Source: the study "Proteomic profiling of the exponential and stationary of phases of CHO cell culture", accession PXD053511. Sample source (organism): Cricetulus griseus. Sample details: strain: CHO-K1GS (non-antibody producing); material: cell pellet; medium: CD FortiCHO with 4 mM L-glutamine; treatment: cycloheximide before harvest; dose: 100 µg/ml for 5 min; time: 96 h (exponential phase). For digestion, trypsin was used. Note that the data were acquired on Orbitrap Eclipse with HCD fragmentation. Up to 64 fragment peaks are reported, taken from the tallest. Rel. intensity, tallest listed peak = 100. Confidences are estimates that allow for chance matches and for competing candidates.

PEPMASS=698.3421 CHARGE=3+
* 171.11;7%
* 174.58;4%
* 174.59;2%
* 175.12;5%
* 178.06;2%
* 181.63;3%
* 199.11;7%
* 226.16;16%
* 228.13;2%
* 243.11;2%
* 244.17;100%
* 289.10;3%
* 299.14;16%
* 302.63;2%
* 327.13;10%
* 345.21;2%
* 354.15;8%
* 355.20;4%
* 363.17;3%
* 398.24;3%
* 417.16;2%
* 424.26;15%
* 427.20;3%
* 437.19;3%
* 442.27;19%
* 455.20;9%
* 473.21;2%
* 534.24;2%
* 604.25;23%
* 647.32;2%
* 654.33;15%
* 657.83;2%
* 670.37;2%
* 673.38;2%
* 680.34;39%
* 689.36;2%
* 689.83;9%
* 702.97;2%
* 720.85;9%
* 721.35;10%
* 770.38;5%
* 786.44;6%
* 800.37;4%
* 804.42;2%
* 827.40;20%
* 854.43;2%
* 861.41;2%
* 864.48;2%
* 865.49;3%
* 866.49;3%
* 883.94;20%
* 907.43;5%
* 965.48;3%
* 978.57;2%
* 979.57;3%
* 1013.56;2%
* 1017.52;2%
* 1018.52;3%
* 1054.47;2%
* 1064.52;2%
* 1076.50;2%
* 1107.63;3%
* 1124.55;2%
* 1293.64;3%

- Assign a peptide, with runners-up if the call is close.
  YYINVC[Carbamidomethyl]RPLNPVPGC[Carbamidomethyl]DR
Assignment confidence: 99%

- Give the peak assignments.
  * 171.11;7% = ?
* 174.58;4% = ?
* 174.59;2% = ?
* 175.12;5% = y(1)
* 178.06;2% = ?
* 181.63;3% = ?
* 199.11;7% = ?
* 226.16;16% = ?
* 228.13;2% = ?
* 243.11;2% = ?
* 244.17;100% = ?
* 289.10;3% = ?
* 299.14;16% = a(2)
* 302.63;2% = y(5)^2
* 327.13;10% = b(2)
* 345.21;2% = ?
* 354.15;8% = ?
* 355.20;4% = ?
* 363.17;3% = ?
* 398.24;3% = ?
* 417.16;2% = ?
* 424.26;15% = int. LNPV
* 427.20;3% = ?
* 437.19;3% = ?
* 442.27;19% = ?
* 455.20;9% = ?
* 473.21;2% = ?
* 534.24;2% = ?
* 604.25;23% = y(5)
* 647.32;2% = b(10)^2
* 654.33;15% = ?
* 657.83;2% = ?
* 670.37;2% = ?
* 673.38;2% = ?
* 680.34;39% = ?
* 689.36;2% = ?
* 689.83;9% = ?
* 702.97;2% = ?
* 720.85;9% = y(12)^2
* 721.35;10% = y(12)^2 M+1
* 770.38;5% = y(13)^2
* 786.44;6% = ?
* 800.37;4% = y(7)
* 804.42;2% = ?
* 827.40;20% = y(14)^2
* 854.43;2% = ?
* 861.41;2% = ?
* 864.48;2% = ?
* 865.49;3% = ?
* 866.49;3% = ?
* 883.94;20% = y(15)^2
* 907.43;5% = ?
* 965.48;3% = y(16)^2
* 978.57;2% = ?
* 979.57;3% = ?
* 1013.56;2% = ?
* 1017.52;2% = ?
* 1018.52;3% = ?
* 1054.47;2% = ?
* 1064.52;2% = ?
* 1076.50;2% = ?
* 1107.63;3% = ?
* 1124.55;2% = y(10)
* 1293.64;3% = b(10)

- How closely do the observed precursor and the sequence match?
  The error is +3.0 ppm relative to the theoretical m/z of 698.3400.

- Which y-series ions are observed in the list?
  y1, y5, y7, y10, y12, y13, y14, y15 and y16.